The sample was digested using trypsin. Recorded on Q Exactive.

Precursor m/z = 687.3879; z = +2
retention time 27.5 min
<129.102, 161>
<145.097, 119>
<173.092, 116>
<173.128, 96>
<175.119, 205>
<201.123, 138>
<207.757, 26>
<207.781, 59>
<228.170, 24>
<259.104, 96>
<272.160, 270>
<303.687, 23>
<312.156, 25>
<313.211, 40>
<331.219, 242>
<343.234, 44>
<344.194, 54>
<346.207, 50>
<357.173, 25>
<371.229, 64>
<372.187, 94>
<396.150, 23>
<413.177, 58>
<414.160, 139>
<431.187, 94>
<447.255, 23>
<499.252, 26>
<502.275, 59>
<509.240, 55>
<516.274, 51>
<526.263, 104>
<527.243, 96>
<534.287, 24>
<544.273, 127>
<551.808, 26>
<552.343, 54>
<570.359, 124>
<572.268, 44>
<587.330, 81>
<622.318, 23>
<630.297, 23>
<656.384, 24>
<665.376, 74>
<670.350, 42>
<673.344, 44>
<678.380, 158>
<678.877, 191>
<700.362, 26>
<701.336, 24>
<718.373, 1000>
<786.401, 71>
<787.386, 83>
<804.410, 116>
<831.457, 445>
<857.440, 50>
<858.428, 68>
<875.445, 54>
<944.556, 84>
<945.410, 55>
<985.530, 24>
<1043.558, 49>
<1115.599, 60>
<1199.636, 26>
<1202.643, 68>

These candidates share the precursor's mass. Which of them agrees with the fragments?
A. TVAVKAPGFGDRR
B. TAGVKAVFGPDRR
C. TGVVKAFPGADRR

The answer is A.

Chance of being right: 99%
Peak assignments: 173.128: a2+, 175.119: y1+, 201.123: b2+, 272.160: b3+, 313.211: y2-H2O+, 331.219: y2+, 343.234: a4+, 371.229: b4+, 502.275: y9++, 551.808: y10++, 552.343: b6-H2O+, 570.359: b6+, 587.330: y11++, 630.297: internal PGFGDR, 678.380: parent-H2O++, 678.877: parent-NH3++, 786.401: y7-H2O+, 787.386: y7-NH3+, 804.410: y7+, 857.440: y8-H2O+, 858.428: y8-NH3+, 875.445: y8+, 985.530: y9-H2O+, 1043.558: b11+